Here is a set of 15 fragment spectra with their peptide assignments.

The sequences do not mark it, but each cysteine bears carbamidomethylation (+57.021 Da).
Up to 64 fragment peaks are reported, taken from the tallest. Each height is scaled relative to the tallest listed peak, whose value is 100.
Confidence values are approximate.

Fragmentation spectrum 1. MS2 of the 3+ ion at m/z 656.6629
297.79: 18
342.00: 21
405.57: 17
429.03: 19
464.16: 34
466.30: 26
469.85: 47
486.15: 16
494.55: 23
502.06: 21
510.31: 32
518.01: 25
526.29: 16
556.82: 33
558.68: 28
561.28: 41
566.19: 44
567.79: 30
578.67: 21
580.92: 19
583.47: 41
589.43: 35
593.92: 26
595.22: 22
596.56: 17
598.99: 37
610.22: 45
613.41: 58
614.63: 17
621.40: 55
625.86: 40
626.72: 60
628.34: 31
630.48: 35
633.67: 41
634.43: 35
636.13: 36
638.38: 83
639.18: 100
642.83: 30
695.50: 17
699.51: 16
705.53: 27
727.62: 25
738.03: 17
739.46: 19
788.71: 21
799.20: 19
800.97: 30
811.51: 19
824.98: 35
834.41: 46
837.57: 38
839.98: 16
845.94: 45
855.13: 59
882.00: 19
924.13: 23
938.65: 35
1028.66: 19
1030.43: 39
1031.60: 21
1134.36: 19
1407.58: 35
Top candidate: TTGPAADGYPVTYIWDIK
Posterior probability: 0.90
Competing matches: -
Assigned peaks:
m/z 466.30: b10^2+
m/z 469.85: y7^2+
m/z 561.28: y4
m/z 566.19: b12^2+
m/z 567.79: y9^2+
m/z 695.50: b14-H2O^2+
m/z 834.41: b9
m/z 837.57: y6
m/z 845.94: b16-H2O^2+ or y15-H2O^2+
m/z 855.13: y15^2+ or b16^2+
m/z 938.65: y7
m/z 1030.43: b11
m/z 1031.60: b11 isotope
m/z 1407.58: b14

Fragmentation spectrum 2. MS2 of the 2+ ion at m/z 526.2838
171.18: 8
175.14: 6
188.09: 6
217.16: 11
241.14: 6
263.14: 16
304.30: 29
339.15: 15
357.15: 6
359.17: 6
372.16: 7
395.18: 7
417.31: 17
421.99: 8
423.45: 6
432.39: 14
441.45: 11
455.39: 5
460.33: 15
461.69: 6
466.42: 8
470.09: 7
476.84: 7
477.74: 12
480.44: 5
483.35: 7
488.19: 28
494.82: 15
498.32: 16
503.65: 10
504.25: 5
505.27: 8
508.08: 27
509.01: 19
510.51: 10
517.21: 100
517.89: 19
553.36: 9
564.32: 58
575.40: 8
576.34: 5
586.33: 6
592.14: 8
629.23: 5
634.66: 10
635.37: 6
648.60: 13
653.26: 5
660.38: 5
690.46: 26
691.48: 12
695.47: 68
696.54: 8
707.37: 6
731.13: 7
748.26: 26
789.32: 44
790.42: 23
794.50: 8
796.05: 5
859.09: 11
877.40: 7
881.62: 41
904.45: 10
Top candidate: GLSVMFLER
Posterior probability: 0.99
Competing matches: -
Assigned peaks:
m/z 171.18: b2
m/z 175.14: y1
m/z 304.30: y2
m/z 339.15: b4-H2O or y5-H2O^2+
m/z 357.15: b4
m/z 417.31: y3
m/z 441.45: y7^2+
m/z 488.19: b5
m/z 517.21: precursor-H2O^2+
m/z 564.32: y4
m/z 635.37: b6
m/z 695.47: y5
m/z 696.54: y5 isotope
m/z 748.26: b7
m/z 794.50: y6
m/z 877.40: b8
m/z 881.62: y7

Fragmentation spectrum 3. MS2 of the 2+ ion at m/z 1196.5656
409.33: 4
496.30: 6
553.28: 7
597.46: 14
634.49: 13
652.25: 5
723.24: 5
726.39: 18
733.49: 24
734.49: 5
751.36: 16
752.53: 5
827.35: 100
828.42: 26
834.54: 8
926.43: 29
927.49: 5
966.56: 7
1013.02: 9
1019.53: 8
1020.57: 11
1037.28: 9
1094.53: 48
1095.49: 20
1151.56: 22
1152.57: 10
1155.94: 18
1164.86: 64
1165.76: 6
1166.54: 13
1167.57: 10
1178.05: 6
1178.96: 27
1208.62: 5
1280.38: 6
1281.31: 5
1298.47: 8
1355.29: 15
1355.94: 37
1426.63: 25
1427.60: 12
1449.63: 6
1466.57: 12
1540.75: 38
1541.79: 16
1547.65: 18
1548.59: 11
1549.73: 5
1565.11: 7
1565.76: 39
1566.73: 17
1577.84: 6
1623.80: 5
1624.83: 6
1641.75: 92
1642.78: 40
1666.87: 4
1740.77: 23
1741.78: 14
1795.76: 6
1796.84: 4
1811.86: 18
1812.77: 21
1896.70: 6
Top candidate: FGYGGVAVTNAM[+15.9949]GGPAVTETSYAR
Posterior probability: 0.99
Competing matches: -
Assigned peaks:
m/z 409.33: y3
m/z 496.30: y4
m/z 553.28: a6
m/z 597.46: y5
m/z 652.25: b7
m/z 723.24: a8
m/z 726.39: y6
m/z 733.49: b8-H2O
m/z 734.49: b8-H2O isotope
m/z 751.36: b8
m/z 752.53: b8 isotope
m/z 827.35: y7
m/z 828.42: y7 isotope
m/z 834.54: b9-H2O
m/z 926.43: y8
m/z 927.49: y8 isotope
m/z 966.56: b10
m/z 1013.02: y21^2+
m/z 1019.53: b11-H2O
m/z 1020.57: b11-NH3
m/z 1094.53: y10
m/z 1095.49: y10 isotope
m/z 1151.56: y11
m/z 1152.57: y11 isotope
m/z 1166.54: b12-H2O
m/z 1167.57: b12-H2O isotope
m/z 1208.62: y12
m/z 1298.47: b14
m/z 1426.63: y14
m/z 1427.60: y14 isotope
m/z 1449.63: b16-NH3
m/z 1466.57: b16
m/z 1540.75: y15
m/z 1541.79: y15 isotope
m/z 1547.65: b17-H2O
m/z 1548.59: b17-H2O isotope
m/z 1565.76: b17
m/z 1566.73: b17 isotope
m/z 1623.80: y16-H2O
m/z 1624.83: y16-NH3
m/z 1641.75: y16
m/z 1642.78: y16 isotope
m/z 1666.87: b18
m/z 1740.77: y17
m/z 1741.78: y17 isotope
m/z 1795.76: b19
m/z 1796.84: b19 isotope
m/z 1811.86: y18
m/z 1812.77: y18 isotope

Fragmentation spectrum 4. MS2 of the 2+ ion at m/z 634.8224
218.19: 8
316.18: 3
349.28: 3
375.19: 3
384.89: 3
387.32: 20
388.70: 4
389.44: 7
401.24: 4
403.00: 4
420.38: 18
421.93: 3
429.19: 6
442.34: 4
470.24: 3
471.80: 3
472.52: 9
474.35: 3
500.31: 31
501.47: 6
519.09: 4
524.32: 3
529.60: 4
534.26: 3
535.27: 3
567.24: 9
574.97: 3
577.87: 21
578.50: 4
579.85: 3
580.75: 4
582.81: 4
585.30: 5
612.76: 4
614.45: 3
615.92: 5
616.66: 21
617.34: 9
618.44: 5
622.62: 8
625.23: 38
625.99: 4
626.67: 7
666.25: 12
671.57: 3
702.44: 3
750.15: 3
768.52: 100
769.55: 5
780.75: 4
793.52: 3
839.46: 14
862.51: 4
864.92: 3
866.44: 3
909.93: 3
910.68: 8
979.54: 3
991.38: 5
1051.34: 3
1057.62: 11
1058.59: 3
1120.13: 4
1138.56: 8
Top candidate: TGDESIVSYVAK
Posterior probability: 0.90
Competing matches: -
Assigned peaks:
m/z 218.19: y2
m/z 375.19: a4
m/z 403.00: b4
m/z 567.24: y5
m/z 585.30: b6-H2O
m/z 666.25: y6
m/z 702.44: b7
m/z 866.44: y8
m/z 1051.34: b10

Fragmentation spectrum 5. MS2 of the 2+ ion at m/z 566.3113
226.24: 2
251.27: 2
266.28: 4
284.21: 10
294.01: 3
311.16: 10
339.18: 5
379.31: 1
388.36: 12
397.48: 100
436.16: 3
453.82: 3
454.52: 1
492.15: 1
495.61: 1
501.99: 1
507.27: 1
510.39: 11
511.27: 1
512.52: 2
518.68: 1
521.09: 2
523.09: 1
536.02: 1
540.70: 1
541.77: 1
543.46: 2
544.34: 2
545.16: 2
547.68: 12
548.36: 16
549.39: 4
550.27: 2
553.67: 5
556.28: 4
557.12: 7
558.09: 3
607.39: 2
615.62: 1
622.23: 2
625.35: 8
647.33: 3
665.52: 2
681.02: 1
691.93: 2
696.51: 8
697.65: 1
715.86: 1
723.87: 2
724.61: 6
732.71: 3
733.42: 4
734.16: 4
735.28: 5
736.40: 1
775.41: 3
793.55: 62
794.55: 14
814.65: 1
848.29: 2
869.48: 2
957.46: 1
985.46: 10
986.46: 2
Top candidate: [-17.0265]-QNIPADIIHK
Posterior probability: 0.99
Competing matches: -
Assigned peaks:
m/z 266.28: y2-H2O
m/z 284.21: y2
m/z 311.16: a3
m/z 339.18: b3
m/z 388.36: y7-H2O^2+
m/z 397.48: y3 or y7^2+
m/z 436.16: b4
m/z 453.82: y8^2+
m/z 510.39: y4
m/z 511.27: y4 isotope
m/z 625.35: y5
m/z 696.51: y6
m/z 697.65: y6 isotope
m/z 735.28: b7
m/z 736.40: b7 isotope
m/z 775.41: y7-H2O
m/z 793.55: y7
m/z 794.55: y7 isotope
m/z 848.29: b8
m/z 985.46: b9
m/z 986.46: b9 isotope

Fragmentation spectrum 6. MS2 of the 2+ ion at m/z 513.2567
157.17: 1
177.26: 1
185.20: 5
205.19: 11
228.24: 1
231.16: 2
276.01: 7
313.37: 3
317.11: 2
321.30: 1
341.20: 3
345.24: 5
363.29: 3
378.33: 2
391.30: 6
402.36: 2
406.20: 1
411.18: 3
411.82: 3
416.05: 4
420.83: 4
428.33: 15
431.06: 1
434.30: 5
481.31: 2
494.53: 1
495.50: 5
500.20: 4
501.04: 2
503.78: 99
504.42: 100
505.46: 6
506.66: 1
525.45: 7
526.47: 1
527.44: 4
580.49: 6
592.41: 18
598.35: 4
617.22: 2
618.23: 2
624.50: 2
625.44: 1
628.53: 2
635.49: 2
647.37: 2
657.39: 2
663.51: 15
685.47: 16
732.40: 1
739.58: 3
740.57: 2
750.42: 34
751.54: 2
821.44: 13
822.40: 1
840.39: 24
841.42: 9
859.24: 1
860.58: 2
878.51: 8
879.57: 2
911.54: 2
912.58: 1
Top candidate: FGASASNPFK
Posterior probability: 0.99
Competing matches: -
Assigned peaks:
m/z 205.19: b2
m/z 345.24: b4-H2O
m/z 363.29: b4
m/z 391.30: y3
m/z 434.30: b5
m/z 504.42: precursor-H2O^2+
m/z 592.41: y5
m/z 618.23: b7-NH3
m/z 663.51: y6
m/z 750.42: y7
m/z 751.54: y7 isotope
m/z 821.44: y8
m/z 822.40: y8 isotope
m/z 860.58: y9-H2O
m/z 878.51: y9

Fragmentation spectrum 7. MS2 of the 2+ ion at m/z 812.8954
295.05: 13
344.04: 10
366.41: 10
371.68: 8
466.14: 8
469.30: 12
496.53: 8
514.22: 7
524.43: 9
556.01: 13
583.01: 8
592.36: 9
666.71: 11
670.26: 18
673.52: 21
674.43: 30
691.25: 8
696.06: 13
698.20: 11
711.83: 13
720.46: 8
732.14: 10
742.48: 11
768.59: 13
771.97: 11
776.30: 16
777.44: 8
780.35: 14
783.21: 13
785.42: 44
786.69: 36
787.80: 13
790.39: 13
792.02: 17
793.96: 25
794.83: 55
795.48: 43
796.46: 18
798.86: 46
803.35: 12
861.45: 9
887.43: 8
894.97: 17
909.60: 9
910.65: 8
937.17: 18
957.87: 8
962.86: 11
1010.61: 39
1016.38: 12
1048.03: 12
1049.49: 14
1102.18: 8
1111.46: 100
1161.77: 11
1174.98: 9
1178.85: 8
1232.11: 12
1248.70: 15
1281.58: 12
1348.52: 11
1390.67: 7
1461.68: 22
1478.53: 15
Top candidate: NGGDGLTTGNYDSLLK
Posterior probability: 0.90
Competing matches: -
Assigned peaks:
m/z 344.04: b4
m/z 514.22: b6
m/z 698.20: b8-H2O
m/z 720.46: y6-H2O
m/z 887.43: b10
m/z 909.60: y8
m/z 1010.61: y9
m/z 1111.46: y10
m/z 1281.58: y12
m/z 1348.52: b14-NH3
m/z 1461.68: b15-NH3
m/z 1478.53: b15

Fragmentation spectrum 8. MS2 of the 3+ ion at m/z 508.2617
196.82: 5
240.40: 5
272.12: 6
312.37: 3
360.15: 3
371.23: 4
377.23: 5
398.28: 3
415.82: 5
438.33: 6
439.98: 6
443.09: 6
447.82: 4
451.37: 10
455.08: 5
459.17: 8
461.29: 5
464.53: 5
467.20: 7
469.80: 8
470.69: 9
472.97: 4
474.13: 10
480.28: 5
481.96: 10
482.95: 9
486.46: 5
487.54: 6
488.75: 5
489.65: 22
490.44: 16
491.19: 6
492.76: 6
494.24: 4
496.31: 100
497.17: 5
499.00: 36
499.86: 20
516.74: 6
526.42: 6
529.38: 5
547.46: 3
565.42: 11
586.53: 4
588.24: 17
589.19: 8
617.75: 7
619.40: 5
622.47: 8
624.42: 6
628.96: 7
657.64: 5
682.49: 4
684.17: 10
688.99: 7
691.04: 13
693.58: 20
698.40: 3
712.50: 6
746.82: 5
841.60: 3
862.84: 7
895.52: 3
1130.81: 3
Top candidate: AAETSVTVAAGSTTTR
Posterior probability: 0.90
Competing matches: -
Assigned peaks:
m/z 272.12: b3
m/z 377.23: y3
m/z 415.82: b9^2+
m/z 451.37: b10^2+
m/z 474.13: y10-H2O^2+
m/z 547.46: y5-H2O
m/z 565.42: y5
m/z 622.47: y6
m/z 624.42: b14^2+
m/z 691.04: y14^2+
m/z 693.58: y7

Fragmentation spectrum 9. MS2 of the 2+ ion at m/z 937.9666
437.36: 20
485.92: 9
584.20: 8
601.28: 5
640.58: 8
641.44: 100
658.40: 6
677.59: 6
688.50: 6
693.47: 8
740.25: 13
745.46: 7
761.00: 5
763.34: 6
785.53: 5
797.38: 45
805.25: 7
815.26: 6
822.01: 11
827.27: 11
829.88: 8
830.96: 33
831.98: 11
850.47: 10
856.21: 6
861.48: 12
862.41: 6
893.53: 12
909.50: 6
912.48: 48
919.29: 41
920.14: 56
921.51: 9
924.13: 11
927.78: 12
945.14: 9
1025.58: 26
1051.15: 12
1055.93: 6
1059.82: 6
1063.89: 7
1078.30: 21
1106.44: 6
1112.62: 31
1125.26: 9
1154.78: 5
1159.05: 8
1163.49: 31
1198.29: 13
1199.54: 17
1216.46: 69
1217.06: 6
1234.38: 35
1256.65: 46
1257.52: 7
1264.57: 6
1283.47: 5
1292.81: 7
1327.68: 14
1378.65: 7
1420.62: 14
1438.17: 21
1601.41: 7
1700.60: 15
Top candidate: TIFGEAGSSIDGVGFYVR
Posterior probability: 0.99
Competing matches: -
Assigned peaks:
m/z 437.36: y3
m/z 584.20: y4
m/z 601.28: b6-H2O
m/z 641.44: y5
m/z 658.40: b7-H2O
m/z 740.25: y6
m/z 745.46: b8-H2O
m/z 763.34: b8
m/z 797.38: y7
m/z 822.01: y16-H2O^2+
m/z 830.96: y16^2+
m/z 850.47: b9
m/z 912.48: y8
m/z 1025.58: y9
m/z 1078.30: b11
m/z 1112.62: y10
m/z 1199.54: y11
m/z 1216.46: b13-H2O
m/z 1234.38: b13
m/z 1256.65: y12
m/z 1257.52: y12 isotope
m/z 1327.68: y13
m/z 1420.62: b15-H2O
m/z 1700.60: b17

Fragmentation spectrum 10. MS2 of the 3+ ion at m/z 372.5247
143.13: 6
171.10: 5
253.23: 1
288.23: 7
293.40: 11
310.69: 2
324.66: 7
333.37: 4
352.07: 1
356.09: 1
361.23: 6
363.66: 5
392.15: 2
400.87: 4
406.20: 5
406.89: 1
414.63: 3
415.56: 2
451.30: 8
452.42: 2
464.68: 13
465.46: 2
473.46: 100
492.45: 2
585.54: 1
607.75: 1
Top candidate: GIDHNQYIR
Posterior probability: 0.99
Competing matches: -
Assigned peaks:
m/z 143.13: a2
m/z 171.10: b2
m/z 288.23: y2
m/z 333.37: b6^2+
m/z 414.63: b7^2+
m/z 451.30: y3
m/z 452.42: y3 isotope
m/z 464.68: y7-H2O^2+ or y7-NH3^2+
m/z 473.46: y7^2+

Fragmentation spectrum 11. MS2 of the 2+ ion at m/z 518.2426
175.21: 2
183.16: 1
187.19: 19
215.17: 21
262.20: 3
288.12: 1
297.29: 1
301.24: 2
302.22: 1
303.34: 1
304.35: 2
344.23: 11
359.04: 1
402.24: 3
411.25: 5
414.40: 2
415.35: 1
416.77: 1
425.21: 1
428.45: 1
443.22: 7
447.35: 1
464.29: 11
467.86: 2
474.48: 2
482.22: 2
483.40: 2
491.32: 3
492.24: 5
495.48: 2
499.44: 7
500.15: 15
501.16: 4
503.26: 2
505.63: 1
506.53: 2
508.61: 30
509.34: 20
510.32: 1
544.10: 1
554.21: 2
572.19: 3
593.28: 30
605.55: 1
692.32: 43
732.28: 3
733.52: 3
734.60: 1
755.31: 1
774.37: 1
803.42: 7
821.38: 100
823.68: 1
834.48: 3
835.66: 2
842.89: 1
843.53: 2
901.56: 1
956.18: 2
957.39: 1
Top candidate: TLEVECER
Posterior probability: 0.99
Competing matches: -
Assigned peaks:
m/z 187.19: a2
m/z 215.17: b2
m/z 304.35: y2
m/z 344.23: b3
m/z 402.24: y6-H2O^2+
m/z 411.25: y6^2+
m/z 443.22: b4
m/z 464.29: y3
m/z 467.86: y7^2+
m/z 509.34: precursor-H2O^2+
m/z 572.19: b5
m/z 593.28: y4
m/z 692.32: y5
m/z 732.28: b6
m/z 803.42: y6-H2O
m/z 821.38: y6

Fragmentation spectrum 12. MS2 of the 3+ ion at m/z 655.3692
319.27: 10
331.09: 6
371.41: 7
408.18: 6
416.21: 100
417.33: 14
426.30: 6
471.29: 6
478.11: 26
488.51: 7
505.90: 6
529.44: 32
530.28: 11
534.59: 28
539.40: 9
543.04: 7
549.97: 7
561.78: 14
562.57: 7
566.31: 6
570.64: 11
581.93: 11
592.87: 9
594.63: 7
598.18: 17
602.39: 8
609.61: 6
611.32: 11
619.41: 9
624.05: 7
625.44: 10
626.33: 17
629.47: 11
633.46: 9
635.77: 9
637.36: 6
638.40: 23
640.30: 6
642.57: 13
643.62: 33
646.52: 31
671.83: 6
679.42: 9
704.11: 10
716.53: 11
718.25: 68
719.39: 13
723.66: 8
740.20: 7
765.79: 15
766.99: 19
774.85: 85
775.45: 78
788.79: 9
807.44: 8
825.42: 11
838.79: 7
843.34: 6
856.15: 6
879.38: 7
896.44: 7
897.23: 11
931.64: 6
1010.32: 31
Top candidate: AQAILQTVANPSGALLPSGR
Posterior probability: 0.90
Competing matches: -
Assigned peaks:
m/z 319.27: y3
m/z 416.21: y4
m/z 417.33: y4 isotope
m/z 478.11: y10^2+
m/z 505.90: b10^2+
m/z 529.44: y5
m/z 530.28: y5 isotope
m/z 570.64: y12^2+
m/z 598.18: b12^2+
m/z 625.44: b6
m/z 626.33: b13^2+
m/z 642.57: y6
m/z 718.25: b15^2+
m/z 774.85: b16^2+
m/z 807.44: b8-H2O
m/z 825.42: b8
m/z 896.44: b9
m/z 1010.32: b10

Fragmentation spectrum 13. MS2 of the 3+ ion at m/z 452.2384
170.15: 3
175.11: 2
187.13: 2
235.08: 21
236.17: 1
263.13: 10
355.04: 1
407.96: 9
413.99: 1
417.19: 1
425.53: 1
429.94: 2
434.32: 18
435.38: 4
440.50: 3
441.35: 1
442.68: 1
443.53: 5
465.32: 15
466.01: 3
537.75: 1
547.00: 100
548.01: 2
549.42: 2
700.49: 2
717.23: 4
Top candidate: DFYDGLLDIKR
Posterior probability: 0.90
Competing matches: -
Assigned peaks:
m/z 175.11: y1
m/z 235.08: a2
m/z 263.13: b2
m/z 407.96: y7^2+
m/z 465.32: y8^2+
m/z 547.00: y9^2+

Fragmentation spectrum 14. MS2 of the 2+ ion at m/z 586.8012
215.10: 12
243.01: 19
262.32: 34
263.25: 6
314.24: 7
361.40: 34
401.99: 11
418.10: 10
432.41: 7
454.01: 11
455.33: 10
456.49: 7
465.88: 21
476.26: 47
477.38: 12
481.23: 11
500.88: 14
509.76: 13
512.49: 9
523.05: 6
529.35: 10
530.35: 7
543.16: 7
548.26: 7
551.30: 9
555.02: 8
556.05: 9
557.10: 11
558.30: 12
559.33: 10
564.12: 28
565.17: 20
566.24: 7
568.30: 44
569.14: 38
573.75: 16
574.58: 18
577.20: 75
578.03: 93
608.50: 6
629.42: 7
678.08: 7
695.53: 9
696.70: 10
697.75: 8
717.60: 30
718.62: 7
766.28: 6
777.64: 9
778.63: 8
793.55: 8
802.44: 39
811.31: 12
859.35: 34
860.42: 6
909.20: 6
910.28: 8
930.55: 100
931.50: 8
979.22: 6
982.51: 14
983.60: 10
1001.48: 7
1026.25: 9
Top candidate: LEAGPGTDVWK
Posterior probability: 0.99
Competing matches: -
Assigned peaks:
m/z 215.10: a2
m/z 243.01: b2
m/z 314.24: b3
m/z 401.99: y7^2+
m/z 432.41: y3
m/z 465.88: y9^2+
m/z 529.35: y4-H2O
m/z 578.03: precursor-H2O^2+
m/z 802.44: y7
m/z 859.35: y8
m/z 860.42: y8 isotope
m/z 930.55: y9
m/z 931.50: y9 isotope

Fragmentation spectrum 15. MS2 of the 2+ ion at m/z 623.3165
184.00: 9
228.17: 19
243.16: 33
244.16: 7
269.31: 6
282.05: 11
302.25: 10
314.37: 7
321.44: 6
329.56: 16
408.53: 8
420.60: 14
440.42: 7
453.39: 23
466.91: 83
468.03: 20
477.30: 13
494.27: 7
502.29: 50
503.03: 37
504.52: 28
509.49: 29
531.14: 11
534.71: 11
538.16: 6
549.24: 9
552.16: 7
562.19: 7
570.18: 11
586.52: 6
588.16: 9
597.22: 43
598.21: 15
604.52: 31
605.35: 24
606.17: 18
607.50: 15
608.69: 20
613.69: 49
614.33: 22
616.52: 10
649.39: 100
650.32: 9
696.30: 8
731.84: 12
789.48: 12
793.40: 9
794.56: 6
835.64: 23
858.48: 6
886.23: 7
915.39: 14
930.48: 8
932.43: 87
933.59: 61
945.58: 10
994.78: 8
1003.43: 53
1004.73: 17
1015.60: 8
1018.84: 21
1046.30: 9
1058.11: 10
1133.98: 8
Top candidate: IEAPWPVRDY
Posterior probability: 0.99
Competing matches: -
Assigned peaks:
m/z 243.16: b2
m/z 314.37: b3
m/z 453.39: y3
m/z 466.91: y7^2+
m/z 502.29: y8^2+
m/z 552.16: y4
m/z 597.22: b5
m/z 598.21: b5 isotope
m/z 614.33: precursor-H2O^2+
m/z 649.39: y5
m/z 650.32: y5 isotope
m/z 793.40: b7
m/z 794.56: b7 isotope
m/z 835.64: y6
m/z 915.39: y7-NH3
m/z 932.43: y7
m/z 933.59: y7 isotope
m/z 1003.43: y8

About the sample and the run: The biological source of the sample is Verticillium longisporum. The sample: strain: Vl43; material: culture supernatant (exoproteome); medium: simulated xylem medium; time: 4 days in test medium after 4 days pre-culture. Cleavage enzyme: trypsin. Instrument: LTQ Orbitrap Velos (fragmentation by CID). Fragments were measured at unit resolution, so match them within 0.5 m/z.